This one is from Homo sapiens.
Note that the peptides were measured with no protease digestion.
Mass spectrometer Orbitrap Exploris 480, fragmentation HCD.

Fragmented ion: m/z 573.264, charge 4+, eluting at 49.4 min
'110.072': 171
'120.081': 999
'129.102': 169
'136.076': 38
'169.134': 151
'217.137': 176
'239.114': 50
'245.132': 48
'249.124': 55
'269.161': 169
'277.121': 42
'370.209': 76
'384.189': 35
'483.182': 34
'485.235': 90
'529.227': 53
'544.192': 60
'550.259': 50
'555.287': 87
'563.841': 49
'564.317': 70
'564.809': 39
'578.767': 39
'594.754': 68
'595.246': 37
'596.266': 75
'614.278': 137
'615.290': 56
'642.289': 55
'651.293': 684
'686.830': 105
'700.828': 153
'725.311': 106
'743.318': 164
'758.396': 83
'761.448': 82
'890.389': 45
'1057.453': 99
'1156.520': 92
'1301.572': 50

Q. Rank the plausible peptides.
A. LMGGKRDPEDSDVFEEDTHL
Probability correct: 99%

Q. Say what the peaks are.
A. 110.072 [imm(H)]; 120.081 [imm(F)]; 217.137 [a2]; 239.114 [internal-TH]; 245.132 [b2]; 249.124 [internal-FE-CO]; 269.161 [y2]; 277.121 [internal-FE]; 370.209 [y3]; 483.182 [internal-EDTH]; 485.235 [y4]; 544.192 [internal-PEDSD]; 550.259 [b10(2+)]; 596.266 [y10(2+)]; 614.278 [y5]; 642.289 [b12-H2O(2+)]; 651.293 [b12(2+)]; 700.828 [b13(2+)]; 725.311 [y6-H2O]; 743.318 [y6]; 758.396 [b7]; 890.389 [y7]; 1301.572 [b12]

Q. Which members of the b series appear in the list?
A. b2, b7, b10, b12 and b13.